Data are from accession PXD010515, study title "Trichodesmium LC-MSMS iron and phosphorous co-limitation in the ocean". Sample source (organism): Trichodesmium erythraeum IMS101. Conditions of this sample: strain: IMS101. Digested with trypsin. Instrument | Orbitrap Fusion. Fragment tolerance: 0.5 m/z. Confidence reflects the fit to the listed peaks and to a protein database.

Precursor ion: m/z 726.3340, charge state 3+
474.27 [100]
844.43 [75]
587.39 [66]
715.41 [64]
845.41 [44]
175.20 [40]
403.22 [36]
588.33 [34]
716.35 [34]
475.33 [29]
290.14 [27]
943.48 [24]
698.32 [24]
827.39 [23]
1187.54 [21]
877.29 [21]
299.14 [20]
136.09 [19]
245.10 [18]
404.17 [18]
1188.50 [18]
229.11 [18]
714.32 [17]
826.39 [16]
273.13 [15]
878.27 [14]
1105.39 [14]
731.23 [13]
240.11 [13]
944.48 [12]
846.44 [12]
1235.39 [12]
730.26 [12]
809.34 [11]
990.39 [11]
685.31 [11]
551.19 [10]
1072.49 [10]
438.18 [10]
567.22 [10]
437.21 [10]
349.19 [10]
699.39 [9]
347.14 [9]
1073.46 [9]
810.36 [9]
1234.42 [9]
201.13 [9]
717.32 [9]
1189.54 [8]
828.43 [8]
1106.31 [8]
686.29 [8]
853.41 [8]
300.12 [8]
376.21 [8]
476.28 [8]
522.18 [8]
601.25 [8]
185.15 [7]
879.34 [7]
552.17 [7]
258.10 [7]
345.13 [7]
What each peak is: 474.27 [y4]; 844.43 [y7]; 587.39 [y5]; 715.41 [y6]; 845.41 [y7 iso1]; 175.20 [y1]; 403.22 [y3]; 588.33 [y5 iso1]; 716.35 [y6 iso1]; 475.33 [y4 iso1]; 290.14 [y2]; 943.48 [y8]; 827.39 [y7-NH3]; 1187.54 [y10]; 877.29 [b7]; 299.14 [a2]; 136.09 [imm. Y]; 1188.50 [y10 iso1]; 826.39 [y7-H2O]; 273.13 [y2-NH3]; 878.27 [b7 iso1]; 1105.39 [b9]; 730.26 [b6]; 990.39 [b8]; 1072.49 [y9]; 1234.42 [b10]; 828.43 [y7-NH3 iso1]; 1106.31 [b9 iso1]; 601.25 [b5]
Leading candidate: YYGGC[Carbamidomethyl]EFIDEVEQIAIDR (99%)
Formula: C96H141N23O33S
Theoretical neutral mass: 2175.9783 Da
Error: +0.9 ppm
Share of listed intensity explained: 69%
Bond coverage: 13 of 17
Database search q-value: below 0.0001
Source protein: Serine hydroxymethyltransferase (glyA, Q111H1)
Protein positions: 63-80
Organism: Trichodesmium erythraeum
Neutral mass: 2175.980 Da
Residues whose order the peaks leave open: Y1-C5